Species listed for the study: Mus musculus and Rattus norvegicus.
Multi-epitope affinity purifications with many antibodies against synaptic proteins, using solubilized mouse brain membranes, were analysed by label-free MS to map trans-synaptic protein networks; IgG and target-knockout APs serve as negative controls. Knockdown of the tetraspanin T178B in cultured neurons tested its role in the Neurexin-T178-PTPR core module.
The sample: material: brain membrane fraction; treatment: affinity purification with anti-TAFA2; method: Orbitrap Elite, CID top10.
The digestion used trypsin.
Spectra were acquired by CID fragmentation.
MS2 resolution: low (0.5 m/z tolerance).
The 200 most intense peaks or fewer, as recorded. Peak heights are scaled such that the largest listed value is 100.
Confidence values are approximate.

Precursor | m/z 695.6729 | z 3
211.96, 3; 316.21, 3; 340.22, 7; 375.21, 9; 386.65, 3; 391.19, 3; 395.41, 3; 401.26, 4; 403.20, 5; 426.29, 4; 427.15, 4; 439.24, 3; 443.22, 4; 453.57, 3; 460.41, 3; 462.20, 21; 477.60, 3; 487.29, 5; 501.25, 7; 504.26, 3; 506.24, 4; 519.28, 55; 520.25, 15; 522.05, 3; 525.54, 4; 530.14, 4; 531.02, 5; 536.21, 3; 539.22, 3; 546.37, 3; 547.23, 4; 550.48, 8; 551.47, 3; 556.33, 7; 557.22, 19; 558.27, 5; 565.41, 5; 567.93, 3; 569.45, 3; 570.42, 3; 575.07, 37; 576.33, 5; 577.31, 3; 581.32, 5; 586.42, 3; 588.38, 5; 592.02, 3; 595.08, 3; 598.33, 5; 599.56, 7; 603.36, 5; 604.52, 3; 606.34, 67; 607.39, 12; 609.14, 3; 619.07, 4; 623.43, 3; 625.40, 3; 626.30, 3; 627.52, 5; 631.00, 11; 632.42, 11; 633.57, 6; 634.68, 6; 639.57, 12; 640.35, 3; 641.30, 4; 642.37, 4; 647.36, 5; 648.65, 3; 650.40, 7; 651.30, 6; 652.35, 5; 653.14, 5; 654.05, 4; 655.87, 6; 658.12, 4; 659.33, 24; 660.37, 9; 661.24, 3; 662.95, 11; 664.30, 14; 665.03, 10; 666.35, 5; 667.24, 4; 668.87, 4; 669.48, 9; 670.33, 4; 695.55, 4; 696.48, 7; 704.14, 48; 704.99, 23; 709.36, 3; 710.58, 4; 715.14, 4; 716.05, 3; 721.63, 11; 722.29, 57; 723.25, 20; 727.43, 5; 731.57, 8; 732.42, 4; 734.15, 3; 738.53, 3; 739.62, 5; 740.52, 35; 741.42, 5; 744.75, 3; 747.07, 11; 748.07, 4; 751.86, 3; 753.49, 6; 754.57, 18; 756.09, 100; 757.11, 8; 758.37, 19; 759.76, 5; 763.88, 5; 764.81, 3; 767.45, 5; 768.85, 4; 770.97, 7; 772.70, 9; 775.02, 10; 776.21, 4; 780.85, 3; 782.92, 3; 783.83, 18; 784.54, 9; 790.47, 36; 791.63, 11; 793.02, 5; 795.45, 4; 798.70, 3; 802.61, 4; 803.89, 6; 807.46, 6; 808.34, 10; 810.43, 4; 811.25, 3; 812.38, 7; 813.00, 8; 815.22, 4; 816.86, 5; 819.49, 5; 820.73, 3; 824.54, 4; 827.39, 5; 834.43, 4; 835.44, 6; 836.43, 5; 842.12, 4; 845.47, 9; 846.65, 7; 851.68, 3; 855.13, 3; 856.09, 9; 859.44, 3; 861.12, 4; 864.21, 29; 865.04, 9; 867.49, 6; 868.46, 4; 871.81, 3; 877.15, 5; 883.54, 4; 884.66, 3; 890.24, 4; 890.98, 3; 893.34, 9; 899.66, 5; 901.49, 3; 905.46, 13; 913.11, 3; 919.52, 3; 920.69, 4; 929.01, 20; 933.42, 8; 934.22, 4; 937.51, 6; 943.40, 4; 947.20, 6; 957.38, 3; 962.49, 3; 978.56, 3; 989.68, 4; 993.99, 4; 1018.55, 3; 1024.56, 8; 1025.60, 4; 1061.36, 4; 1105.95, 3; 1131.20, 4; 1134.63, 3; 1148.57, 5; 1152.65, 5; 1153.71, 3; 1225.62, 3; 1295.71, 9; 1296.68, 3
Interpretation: ATC(cam)ELFPNQSFLASGSSIR
Estimated probability: 99%
Mods: carbamidomethylation on C3 | Error: -1.4 ppm | Matched intensity: 40% | Bond coverage: 9 of 18 | From protein: Septin-10 (Septin10, Q8C650) | Species: Mus musculus | Precursor neutral mass: 2083.997 Da | Order not shown by the fragments: A1-L5, P7-N8, L12-A13, G15-S16, S17-R19
Peak annotations: 375.21 -> y3+ +SIR; 519.28 -> y5+ +GS; 606.34 -> y6+ +S; 790.47 -> y8+ +LA; 937.51 -> y9+ +F; 1024.56 -> y10+ +S; 1152.65 -> y11+ +Q; 756.09 -> y14++ +FPN; 722.29 -> b6+; 933.42 -> b8+ +PN; 1148.57 -> b10+ +QS; 575.07 -> b10++; 1295.71 -> b11+ +F; 740.52 -> b13++ +LA; 783.83 -> b14++ +S; 856.09 -> b16++ +GS; 659.33 -> y7-H2O+; 747.07 -> y14-H2O++; 557.22 -> b5-H2O+; 731.57 -> b13-H2O++; 775.02 -> b14-H2O++; 462.20 -> b4+ or y4+; 520.25 -> y5+ iso1; 558.27 -> b5-H2O+ iso1; 607.39 -> y6+ iso1; 723.25 -> b6+ iso1; 791.63 -> y8+ iso1; 934.22 -> b8+ iso1; 1025.60 -> y10+ iso1; 1153.71 -> y11+ iso1; 1296.68 -> b11+ iso1